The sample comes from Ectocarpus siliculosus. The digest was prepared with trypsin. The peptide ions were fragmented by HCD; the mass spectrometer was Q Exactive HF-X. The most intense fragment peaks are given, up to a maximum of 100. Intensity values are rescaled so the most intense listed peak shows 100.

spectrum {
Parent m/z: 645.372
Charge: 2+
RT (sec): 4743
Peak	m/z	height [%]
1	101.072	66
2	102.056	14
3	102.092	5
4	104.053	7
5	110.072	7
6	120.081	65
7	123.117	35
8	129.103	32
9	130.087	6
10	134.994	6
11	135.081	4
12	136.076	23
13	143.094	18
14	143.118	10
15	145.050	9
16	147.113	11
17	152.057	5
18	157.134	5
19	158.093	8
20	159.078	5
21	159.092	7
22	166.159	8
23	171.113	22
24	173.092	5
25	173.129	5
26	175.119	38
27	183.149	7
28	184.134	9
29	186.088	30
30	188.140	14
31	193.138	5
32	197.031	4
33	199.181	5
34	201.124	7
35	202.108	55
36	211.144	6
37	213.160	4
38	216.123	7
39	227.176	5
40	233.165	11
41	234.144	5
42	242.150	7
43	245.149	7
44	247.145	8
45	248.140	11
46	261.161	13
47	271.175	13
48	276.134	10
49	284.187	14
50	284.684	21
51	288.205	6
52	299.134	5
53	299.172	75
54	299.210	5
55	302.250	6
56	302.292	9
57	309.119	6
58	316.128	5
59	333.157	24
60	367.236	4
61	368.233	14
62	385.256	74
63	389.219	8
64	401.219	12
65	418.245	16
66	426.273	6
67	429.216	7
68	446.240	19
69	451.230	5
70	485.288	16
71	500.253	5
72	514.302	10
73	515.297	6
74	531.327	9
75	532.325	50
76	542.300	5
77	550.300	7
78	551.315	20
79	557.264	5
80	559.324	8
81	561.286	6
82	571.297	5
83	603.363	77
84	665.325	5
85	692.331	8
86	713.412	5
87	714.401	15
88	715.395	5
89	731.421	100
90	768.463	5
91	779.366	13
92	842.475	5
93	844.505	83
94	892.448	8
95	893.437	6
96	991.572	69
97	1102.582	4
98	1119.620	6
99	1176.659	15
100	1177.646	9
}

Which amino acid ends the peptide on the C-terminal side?
R = arginine.

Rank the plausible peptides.
LGQFLQAFPLR
Probability: 99%

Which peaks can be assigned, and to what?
{"imm. Q": 101.072, "imm. F": 120.081, "a2": 143.118, "y1-NH3": 158.093, "b2": 171.113, "y1": 175.119, "internal PL-CO": 183.149, "internal GQ": 186.088, "internal PL": 211.144, "internal FL-CO": 233.165, "internal LQ": 242.150, "internal QF-CO": 248.140, "internal FL": 261.161, "a3": 271.175, "internal QF": 276.134, "y2": 288.205, "b3": 299.172, "internal GQF": 333.157, "y3-NH3": 368.233, "y3": 385.256, "internal QFL": 389.219, "a4": 418.245, "b4-NH3": 429.216, "b4": 446.240, "y4-NH3": 515.297, "a5": 531.327, "y4": 532.325, "b5-NH3": 542.300, "b5": 559.324, "y5": 603.363, "y6-NH3": 714.401, "y6": 731.421, "y7": 844.505, "y8": 991.572, "y10": 1176.659}

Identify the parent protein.
J domain-containing protein (Esi_0196_0048, D8LHK2), residues 38 to 48.

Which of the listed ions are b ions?
b2, b3, b4 and b5.

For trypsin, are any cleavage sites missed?
Zero.

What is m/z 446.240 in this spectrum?
It is b4 at m/z 446.240: the first 4 residues (LGQF), charge 1+.